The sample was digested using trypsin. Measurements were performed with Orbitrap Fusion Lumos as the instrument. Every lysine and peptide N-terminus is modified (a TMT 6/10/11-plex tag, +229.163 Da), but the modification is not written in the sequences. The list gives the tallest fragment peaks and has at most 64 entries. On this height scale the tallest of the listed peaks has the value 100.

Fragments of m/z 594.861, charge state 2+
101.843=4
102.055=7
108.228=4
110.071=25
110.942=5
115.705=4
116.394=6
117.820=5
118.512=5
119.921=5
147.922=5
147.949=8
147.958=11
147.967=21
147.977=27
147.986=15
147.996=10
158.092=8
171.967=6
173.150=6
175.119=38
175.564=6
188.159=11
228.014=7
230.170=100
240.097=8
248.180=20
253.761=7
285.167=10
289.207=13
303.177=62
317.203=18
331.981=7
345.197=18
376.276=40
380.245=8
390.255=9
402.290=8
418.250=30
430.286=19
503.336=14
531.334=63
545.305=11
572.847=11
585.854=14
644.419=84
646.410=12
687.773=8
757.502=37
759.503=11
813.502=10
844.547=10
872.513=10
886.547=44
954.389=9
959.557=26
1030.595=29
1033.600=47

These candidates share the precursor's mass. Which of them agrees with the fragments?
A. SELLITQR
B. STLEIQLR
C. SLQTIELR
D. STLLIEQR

D, i.e. STLLIEQR. Looking at matched b and y ions, we get 5 for A, 5 for B, 4 for C and 10 for D.

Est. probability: 99%
Fragment annotation:
230.17	intact tag
644.42	b4
531.33	b3
303.18	y2
886.55	b6
175.12	y1
757.50	b5
418.25	b2
317.20	b1
585.85	precursor-H2O++
503.34	a3
289.21	a1
545.31	y4
285.17	y2-H2O
872.51	y7
390.26	a2
158.09	y1-NH3
102.06	immonium E